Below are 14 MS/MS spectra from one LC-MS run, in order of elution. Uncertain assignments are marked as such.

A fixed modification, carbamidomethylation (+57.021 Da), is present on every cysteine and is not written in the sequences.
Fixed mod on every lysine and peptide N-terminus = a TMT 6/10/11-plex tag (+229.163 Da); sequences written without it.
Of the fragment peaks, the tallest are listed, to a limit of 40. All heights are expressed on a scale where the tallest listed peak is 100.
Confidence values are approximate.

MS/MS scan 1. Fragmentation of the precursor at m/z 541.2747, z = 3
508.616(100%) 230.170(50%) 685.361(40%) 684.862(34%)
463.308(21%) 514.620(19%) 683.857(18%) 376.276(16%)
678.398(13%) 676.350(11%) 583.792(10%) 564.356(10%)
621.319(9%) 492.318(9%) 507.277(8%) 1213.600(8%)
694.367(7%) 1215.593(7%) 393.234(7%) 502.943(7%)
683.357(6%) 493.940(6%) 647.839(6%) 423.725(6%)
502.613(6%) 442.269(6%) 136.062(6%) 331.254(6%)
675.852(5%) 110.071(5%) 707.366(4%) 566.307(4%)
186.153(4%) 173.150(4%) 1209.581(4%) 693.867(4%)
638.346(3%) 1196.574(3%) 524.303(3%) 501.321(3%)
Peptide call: YNNS(+79.97)RNTSK [99%]
Precursor error: -0.3 ppm
Explained intensity: 49%
Source protein: Btz domain-containing protein (PF3D7_1415400, Q8ILU2)
Protein's organism: Plasmodium falciparum
Measured neutral mass: 1620.802 Da
Fragment matches:
  230.170 cleaved tag
  376.276 y1
  393.234 b1
  423.725 b5-H3PO4 2+
  463.308 y2
  507.277 b2
  508.616 prec-H3PO4 3+
  564.356 y3
  566.307 y8-H3PO4 2+
  621.319 b3
  678.398 y4

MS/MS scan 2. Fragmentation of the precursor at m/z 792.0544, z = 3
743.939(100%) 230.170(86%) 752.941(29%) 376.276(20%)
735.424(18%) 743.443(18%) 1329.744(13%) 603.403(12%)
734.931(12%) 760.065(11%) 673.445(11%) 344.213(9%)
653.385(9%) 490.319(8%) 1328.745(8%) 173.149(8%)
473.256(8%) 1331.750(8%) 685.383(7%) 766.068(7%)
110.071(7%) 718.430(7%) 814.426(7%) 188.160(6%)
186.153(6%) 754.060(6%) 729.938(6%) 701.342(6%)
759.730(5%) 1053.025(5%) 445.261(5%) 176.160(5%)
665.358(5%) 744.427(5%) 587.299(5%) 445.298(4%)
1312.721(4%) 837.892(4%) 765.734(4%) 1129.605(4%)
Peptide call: NENNSS(+79.97)DKNDDINK [50%]; NENNS(+79.97)SDKNDDINK [45%]
Source protein: Uncharacterized protein (PF3D7_1007400, Q8IJW8)
Protein's organism: Plasmodium falciparum
Measured neutral mass: 2373.141 Da
Fragment matches (first sequence):
  230.170 cleaved tag
  344.213 b1
  376.276 y1
  445.261 a2
  473.256 b2
  490.319 y2
  587.299 b3
  603.403 y3
  701.342 b4
  718.430 y4

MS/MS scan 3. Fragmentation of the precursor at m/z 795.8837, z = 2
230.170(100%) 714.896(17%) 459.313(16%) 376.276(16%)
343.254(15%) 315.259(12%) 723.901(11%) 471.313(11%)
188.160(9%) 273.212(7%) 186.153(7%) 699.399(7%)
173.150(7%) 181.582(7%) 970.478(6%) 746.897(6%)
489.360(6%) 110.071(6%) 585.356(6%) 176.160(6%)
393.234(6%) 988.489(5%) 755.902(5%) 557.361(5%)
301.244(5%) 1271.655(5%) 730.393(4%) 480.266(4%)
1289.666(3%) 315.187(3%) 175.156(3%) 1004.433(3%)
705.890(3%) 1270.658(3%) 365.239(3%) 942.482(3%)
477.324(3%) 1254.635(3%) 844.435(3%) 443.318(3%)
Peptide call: LQNNSS(+79.97)DM(+15.99)K [65%]; LQNNS(+79.97)SDM(+15.99)K [35%]
Source protein: Atypical protein kinase, ABC-1 family, putative (PF3D7_1414500, A0A144A1E4)
Protein's organism: Plasmodium falciparum
Measured neutral mass: 1589.753 Da
Fragment matches (first sequence):
  230.170 cleaved tag
  315.259 a1
  343.254 b1
  376.276 y1
  443.318 a2
  459.313 y2-CH4SO
  471.313 b2
  557.361 a3
  585.356 b3
  699.399 b4
  746.897 prec-H3PO4 2+
  970.478 b7-H3PO4

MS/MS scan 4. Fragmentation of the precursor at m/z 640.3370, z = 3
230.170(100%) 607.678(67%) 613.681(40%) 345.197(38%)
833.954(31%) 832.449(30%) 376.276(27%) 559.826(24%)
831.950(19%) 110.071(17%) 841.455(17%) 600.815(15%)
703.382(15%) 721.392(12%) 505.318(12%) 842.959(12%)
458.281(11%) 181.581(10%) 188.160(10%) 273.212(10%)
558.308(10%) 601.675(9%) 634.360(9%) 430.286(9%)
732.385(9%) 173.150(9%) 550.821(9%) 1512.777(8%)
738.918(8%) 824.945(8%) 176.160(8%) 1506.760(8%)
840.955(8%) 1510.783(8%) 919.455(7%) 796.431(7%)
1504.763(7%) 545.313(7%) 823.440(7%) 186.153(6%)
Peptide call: DISKT(+79.97)DSEEK [70%]; DISKTDS(+79.97)EEK [25%]
Measured neutral mass: 1917.989 Da
Fragment matches (first sequence):
  230.170 cleaved tag
  345.197 b1
  376.276 y1
  430.286 a2
  458.281 b2
  505.318 y2
  545.313 b3
  550.821 b6-H3PO4 2+
  607.678 prec-H3PO4 3+
  634.360 y3
  703.382 y4-H2O
  721.392 y4
  738.918 y9-H3PO4 2+
  919.455 y6-H3PO4

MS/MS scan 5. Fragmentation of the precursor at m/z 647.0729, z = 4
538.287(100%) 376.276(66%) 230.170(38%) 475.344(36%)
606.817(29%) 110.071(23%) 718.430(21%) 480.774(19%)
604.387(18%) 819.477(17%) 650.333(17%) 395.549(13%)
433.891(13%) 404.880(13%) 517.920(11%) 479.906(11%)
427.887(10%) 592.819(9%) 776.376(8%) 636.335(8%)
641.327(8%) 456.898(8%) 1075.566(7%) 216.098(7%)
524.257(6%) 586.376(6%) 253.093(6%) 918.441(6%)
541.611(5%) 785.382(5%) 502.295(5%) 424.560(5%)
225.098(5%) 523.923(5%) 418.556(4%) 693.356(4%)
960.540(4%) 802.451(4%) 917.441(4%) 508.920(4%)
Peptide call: EKEDDHSSS(+79.97)NVTNEVK [45%]; EKEDDHSS(+79.97)SNVTNEVK [35%]; EKEDDHS(+79.97)SSNVTNEVK [20%]
Source protein: Uncharacterized protein (PF3D7_1459400, Q8IKN7)
Protein's organism: Plasmodium falciparum
Measured neutral mass: 2584.262 Da
Fragment matches (first sequence):
  110.071 imm H
  216.098 TN internal
  225.098 HS internal
  230.170 cleaved tag
  253.093 DH internal
  376.276 y1
  404.880 b6 3+
  433.891 b7 3+
  475.344 y2
  480.774 b4 2+
  538.287 b5 2+
  586.376 y3-H2O
  604.387 y3
  606.817 b6 2+
  641.327 b7-H2O 2+
  650.333 b7 2+
  718.430 y4
  785.382 b10-H3PO4 2+
  802.451 y5-NH3
  819.477 y5
  960.540 b4
  1075.566 b5

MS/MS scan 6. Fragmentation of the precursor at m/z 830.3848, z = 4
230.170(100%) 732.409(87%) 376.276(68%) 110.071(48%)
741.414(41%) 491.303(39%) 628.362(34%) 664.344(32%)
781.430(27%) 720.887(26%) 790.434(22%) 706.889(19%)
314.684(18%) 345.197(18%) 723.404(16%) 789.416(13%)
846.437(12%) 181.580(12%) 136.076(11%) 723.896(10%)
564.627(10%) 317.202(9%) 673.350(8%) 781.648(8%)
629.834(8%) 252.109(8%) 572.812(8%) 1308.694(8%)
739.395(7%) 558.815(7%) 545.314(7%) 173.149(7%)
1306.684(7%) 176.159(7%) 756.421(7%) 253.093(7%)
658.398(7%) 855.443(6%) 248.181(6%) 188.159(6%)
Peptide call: DISLSRNENS(+79.97)IHNIS(+79.97)ENSYQHDK [55%]; DISLSRNENS(+79.97)IHNISENS(+79.97)YQHDK [30%]; DISLSRNENS(+79.97)IHNISENSY(+79.97)QHDK [15%]
Source protein: Uncharacterized protein (PF3D7_1227700, Q8I5E1)
Protein's organism: Plasmodium falciparum
Measured neutral mass: 3317.510 Da
Fragment matches (first sequence):
  110.071 imm H
  136.076 imm Y
  230.170 cleaved tag
  252.109 HN internal
  253.093 HD internal
  314.684 y3 2+
  317.202 a1
  345.197 b1
  376.276 y1
  491.303 y2
  545.314 b3
  572.812 b8 2+
  628.362 y3
  629.834 b9 2+
  658.398 b4
  664.344 b10-H3PO4 2+
  720.887 b11-H3PO4 2+
  739.395 y4-NH3
  756.421 y4
  789.416 b12-H3PO4 2+
  846.437 b13-H3PO4 2+

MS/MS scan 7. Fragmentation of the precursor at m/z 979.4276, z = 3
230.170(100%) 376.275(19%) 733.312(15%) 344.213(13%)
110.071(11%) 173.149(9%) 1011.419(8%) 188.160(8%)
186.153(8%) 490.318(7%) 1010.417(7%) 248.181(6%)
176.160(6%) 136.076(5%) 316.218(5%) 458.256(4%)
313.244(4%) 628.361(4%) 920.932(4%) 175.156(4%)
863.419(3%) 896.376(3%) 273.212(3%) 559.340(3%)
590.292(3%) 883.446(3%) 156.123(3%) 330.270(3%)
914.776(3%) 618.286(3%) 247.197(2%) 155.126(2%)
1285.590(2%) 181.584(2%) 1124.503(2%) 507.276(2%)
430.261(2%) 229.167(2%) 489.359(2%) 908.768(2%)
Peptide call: NNCDYNIKEDDES(+79.97)GSS(+79.97)NK [45%]; NNCDYNIKEDDESGS(+79.97)S(+79.97)NK [40%]; NNCDYNIKEDDES(+79.97)GS(+79.97)SNK [15%]
Source protein: HECT-type E3 ubiquitin transferase (PF3D7_0704600, C0H4K6)
Protein's organism: Plasmodium falciparum
Measured neutral mass: 2935.261 Da
Fragment matches (first sequence):
  136.076 imm Y
  230.170 cleaved tag
  316.218 a1
  344.213 b1
  376.275 y1
  430.261 a2
  458.256 b2
  490.318 y2
  559.340 y3-H3PO4
  590.292 a3
  618.286 b3
  733.312 b4
  896.376 b5
  1010.417 b6
  1011.419 b6 isotope

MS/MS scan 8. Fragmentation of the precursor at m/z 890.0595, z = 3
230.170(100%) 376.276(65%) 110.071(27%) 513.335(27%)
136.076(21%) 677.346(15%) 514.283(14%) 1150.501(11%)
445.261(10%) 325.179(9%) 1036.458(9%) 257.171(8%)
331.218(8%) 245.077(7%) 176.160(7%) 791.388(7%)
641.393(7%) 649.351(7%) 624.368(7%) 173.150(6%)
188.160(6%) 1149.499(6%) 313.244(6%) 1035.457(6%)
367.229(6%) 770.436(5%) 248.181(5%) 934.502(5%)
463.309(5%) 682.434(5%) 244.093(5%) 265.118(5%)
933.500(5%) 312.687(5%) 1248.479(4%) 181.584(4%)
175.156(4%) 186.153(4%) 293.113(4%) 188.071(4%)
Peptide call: TNS(+79.97)YNEDNLMDEYEQHK [99%]
Precursor error: +0.0 ppm
Explained intensity: 78%
Source protein: Bromodomain protein 2, putative (PF3D7_1212900, Q8I5S4)
Protein's organism: Plasmodium falciparum
Measured neutral mass: 2667.157 Da
Fragment matches:
  110.071 imm H
  136.076 imm Y
  230.170 cleaved tag
  244.093 NE internal
  245.077 ED internal
  257.171 y2 2+
  265.118 EY-CO internal
  293.113 EY internal
  312.687 y3-NH3 2+
  331.218 b1
  376.276 y1
  445.261 b2
  513.335 y2
  514.283 b3-H3PO4
  624.368 y3-NH3
  641.393 y3
  677.346 b4-H3PO4
  770.436 y4
  791.388 b5-H3PO4
  933.500 y5
  934.502 y5 isotope
  1035.457 b7-H3PO4
  1149.499 b8-H3PO4

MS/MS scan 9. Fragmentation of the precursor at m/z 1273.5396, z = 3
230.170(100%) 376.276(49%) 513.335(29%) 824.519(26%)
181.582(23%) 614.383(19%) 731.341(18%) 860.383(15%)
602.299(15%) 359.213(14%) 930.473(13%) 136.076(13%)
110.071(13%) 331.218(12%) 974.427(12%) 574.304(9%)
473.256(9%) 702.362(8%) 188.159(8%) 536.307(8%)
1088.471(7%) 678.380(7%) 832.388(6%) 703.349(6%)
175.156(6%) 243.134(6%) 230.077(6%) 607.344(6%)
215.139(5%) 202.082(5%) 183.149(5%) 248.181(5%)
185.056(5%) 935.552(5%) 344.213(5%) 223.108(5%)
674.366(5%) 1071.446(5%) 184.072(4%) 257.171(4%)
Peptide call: ENEEENNS(+79.97)DDDDDNDSYNSIEIEPLTHK [30%]; ENEEENNSDDDDDNDS(+79.97)YNSIEIEPLTHK [25%]; ENEEENNSDDDDDNDSYNS(+79.97)IEIEPLTHK [20%]; ENEEENNSDDDDDNDSY(+79.97)NSIEIEPLTHK [15%]
Source protein: Bromodomain protein, putative (PF3D7_0110500, Q8I240)
Protein's organism: Plasmodium falciparum
Measured neutral mass: 3817.597 Da
Fragment matches (first sequence):
  110.071 imm H
  136.076 imm Y
  184.072 NS-H2O internal
  202.082 NS internal
  215.139 LT internal
  230.077 DN internal
  230.170 cleaved tag
  243.134 IE internal
  257.171 y2 2+
  331.218 a1
  359.213 b1
  376.276 y1
  473.256 b2
  513.335 y2
  574.304 a3
  602.299 b3
  614.383 y3
  703.349 a4
  731.341 b4
  824.519 y5
  832.388 a5
  860.383 b5
  935.552 y6-H2O
  974.427 b6
  1071.446 b7-NH3
  1088.471 b7

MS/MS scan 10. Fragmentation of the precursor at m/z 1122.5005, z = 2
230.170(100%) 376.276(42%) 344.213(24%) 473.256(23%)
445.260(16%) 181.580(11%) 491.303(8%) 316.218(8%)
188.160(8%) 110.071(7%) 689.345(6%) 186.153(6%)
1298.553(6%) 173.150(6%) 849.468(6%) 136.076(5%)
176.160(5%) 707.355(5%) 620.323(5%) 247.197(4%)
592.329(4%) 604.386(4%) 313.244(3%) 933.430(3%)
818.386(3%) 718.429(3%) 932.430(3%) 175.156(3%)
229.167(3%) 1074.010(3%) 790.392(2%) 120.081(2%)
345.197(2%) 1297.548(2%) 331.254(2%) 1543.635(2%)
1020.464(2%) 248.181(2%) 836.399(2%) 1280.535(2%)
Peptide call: NEFSENS(+79.97)YDMNIDK [90%]; NEFSENSY(+79.97)DMNIDK [5%]
Precursor error: +0.2 ppm
Explained intensity: 78%
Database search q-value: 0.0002
Source protein: Uncharacterized protein (PF3D7_0922800, C0H552)
Protein's organism: Plasmodium falciparum
Measured neutral mass: 2242.986 Da
Fragment matches (first sequence):
  120.081 imm F
  136.076 imm Y
  230.170 cleaved tag
  316.218 a1
  344.213 b1
  376.276 y1
  445.260 a2
  473.256 b2
  491.303 y2
  592.329 a3
  604.386 y3
  620.323 b3
  689.345 b4-H2O
  707.355 b4
  718.429 y4
  818.386 b5-H2O
  836.399 b5
  849.468 y5
  932.430 b6-H2O
  933.430 b6-H2O isotope
  1297.548 b9-H3PO4

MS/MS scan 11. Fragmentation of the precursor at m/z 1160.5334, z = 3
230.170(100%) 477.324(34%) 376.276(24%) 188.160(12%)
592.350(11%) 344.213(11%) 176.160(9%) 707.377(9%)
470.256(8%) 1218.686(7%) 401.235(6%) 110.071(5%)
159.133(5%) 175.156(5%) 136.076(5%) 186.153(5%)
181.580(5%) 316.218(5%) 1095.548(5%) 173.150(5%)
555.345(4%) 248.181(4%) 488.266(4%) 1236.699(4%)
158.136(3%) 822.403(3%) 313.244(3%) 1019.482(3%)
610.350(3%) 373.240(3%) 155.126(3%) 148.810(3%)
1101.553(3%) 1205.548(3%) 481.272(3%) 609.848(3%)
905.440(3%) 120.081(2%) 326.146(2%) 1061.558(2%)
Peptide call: NGS(+79.97)LKYDEGREIFEGENT(+79.97)DDDTK [95%]
Precursor error: -0.1 ppm
Explained intensity: 72%
Source protein: Uncharacterized protein (PF3D7_1466800, Q8IKG9)
Protein's organism: Plasmodium falciparum
Measured neutral mass: 3478.578 Da
Fragment matches:
  120.081 imm F
  136.076 imm Y
  230.170 cleaved tag
  316.218 a1
  344.213 b1
  373.240 a2
  376.276 y1
  401.235 b2
  470.256 b3-H3PO4
  477.324 y2
  592.350 y3
  609.848 b7-H3PO4 2+
  610.350 b7-H3PO4 2+ isotope
  707.377 y4
  822.403 y5
  905.440 y6-H3PO4
  1019.482 y7-H3PO4
  1205.548 y9-H3PO4
  1218.686 b7-H3PO4

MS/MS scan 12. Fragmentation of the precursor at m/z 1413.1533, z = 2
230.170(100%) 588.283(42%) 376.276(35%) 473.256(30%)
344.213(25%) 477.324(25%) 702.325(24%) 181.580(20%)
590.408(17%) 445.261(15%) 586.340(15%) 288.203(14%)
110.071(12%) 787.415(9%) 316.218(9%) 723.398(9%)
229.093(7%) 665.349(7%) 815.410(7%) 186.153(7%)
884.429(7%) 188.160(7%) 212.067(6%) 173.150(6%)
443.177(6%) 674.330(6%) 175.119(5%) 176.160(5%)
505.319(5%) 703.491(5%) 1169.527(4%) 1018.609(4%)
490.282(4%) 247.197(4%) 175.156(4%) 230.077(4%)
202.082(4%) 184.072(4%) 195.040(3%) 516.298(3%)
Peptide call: NEDNIS(+79.97)TS(+79.97)DTQNVSNNIITK [30%]; NEDNIS(+79.97)TSDT(+79.97)QNVSNNIITK [25%]; NEDNIS(+79.97)T(+79.97)SDTQNVSNNIITK [15%]; NEDNISTS(+79.97)DT(+79.97)QNVSNNIITK [10%]; none of these [20%]
Measured neutral mass: 2824.292 Da
Fragment matches (first sequence):
  184.072 SN-H2O internal
  202.082 SN internal
  229.093 NN internal
  230.077 DN internal
  230.170 cleaved tag
  316.218 a1
  344.213 b1
  376.276 y1
  445.261 a2
  473.256 b2
  477.324 y2
  588.283 b3
  590.408 y3
  674.330 a4
  702.325 b4
  703.491 y4
  787.415 a5
  815.410 b5
  884.429 b6-H3PO4
  1018.609 y7

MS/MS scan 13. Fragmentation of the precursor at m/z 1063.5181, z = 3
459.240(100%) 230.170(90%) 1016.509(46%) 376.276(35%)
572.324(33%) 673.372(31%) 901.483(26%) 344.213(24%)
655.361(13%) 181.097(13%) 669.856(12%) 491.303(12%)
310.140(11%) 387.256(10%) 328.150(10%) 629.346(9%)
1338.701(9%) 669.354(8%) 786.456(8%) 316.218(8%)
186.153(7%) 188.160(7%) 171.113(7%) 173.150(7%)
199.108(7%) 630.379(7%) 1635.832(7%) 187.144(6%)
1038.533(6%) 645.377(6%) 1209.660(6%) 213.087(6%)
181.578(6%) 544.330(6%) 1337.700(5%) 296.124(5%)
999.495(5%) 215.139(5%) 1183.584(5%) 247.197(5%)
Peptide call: NDLTLDDPT(+79.97)ELISDEGNNYLRDK [50%]; NDLTLDDPTELIS(+79.97)DEGNNYLRDK [40%]
Source protein: Guanylate cyclase alpha (GCalpha, Q8IHY1)
Protein's organism: Plasmodium falciparum
Measured neutral mass: 3187.532 Da
Fragment matches (first sequence):
  187.144 LT-CO internal
  213.087 DP internal
  215.139 LT internal
  230.170 cleaved tag
  316.218 a1
  344.213 b1
  376.276 y1
  459.240 b2
  491.303 y2
  544.330 a3
  572.324 b3
  630.379 y3-NH3
  645.377 a4
  655.361 b4-H2O
  669.354 y9 2+
  669.856 y9 2+ isotope
  673.372 b4
  786.456 b5
  901.483 b6
  1016.509 b7
  1337.700 y9
  1338.701 y9 isotope
  1635.832 y12-NH3

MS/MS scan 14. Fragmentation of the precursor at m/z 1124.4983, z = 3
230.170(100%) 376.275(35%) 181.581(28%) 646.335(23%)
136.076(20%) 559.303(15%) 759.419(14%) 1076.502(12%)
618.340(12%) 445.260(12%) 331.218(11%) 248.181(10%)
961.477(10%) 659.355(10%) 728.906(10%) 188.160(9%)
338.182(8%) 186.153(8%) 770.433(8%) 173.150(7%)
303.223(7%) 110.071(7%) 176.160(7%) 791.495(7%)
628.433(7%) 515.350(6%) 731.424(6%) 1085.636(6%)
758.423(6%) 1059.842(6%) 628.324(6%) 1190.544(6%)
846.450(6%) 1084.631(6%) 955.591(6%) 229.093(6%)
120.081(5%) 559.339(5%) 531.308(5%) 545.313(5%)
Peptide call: TNNSLSDDNNYS(+79.97)S(+79.97)DELEEFYLRK [40%]; TNNSLSDDNNY(+79.97)SS(+79.97)DELEEFYLRK [30%]; TNNSLSDDNNY(+79.97)S(+79.97)SDELEEFYLRK [25%]
Source protein: Putative E3 ubiquitin-protein ligase protein PFF1365c (PFF1365c, C6KTB7)
Protein's organism: Plasmodium falciparum
Measured neutral mass: 3370.473 Da
Fragment matches (first sequence):
  120.081 imm F
  136.076 imm Y
  229.093 NN internal
  230.170 cleaved tag
  303.223 a1
  331.218 b1
  376.275 y1
  445.260 b2
  515.350 y2-NH3
  531.308 a3
  559.303 b3
  618.340 a4
  628.324 b4-H2O
  628.433 y3-NH3
  646.335 b4
  731.424 a5
  759.419 b5
  791.495 y4-NH3
  846.450 b6
  955.591 y5
  961.477 b7
  1076.502 b8
  1084.631 y6
  1085.636 y6 isotope
  1190.544 b9

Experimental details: Species sampled: Plasmodium falciparum 3D7. The study examines the role of the calcium-dependent phosphatase PP7 in asexual blood-stage Plasmodium falciparum using a rapamycin-inducible DiCre gene disruption line. Schizonts from vehicle (DMSO) and rapamycin-treated PP7-HA:loxP parasites (five replicates each) were pooled into one TMT10plex set for phosphoproteomics, so each run mixes both conditions. Saponin-lysed schizont pellets, urea lysis, LysC/trypsin digestion, TMT10plex labelling and pooling, SMOAC (TiO2 then Fe-NTA) phosphopeptide enrichment, basic reversed-phase fractionation; Orbitrap Eclipse with HCD MS2 or SPS-MS3 acquisition. Sample details: strain: 3D7 DiCre PP7-HA:loxP; material: schizonts (saponin-lysed parasite pellet); medium: RPMI 1640 with Albumax II in human erythrocytes; extract: SMOAC phosphopeptide enrichment, basic reversed-phase fractionation; tmt channels: vehicle (DMSO) vs rapamycin-induced PP7 disruption, 5 each; fraction: fraction 4. Protein digestion was performed with trypsin. The fragmentation method was HCD, and the measurements were made on Orbitrap Eclipse.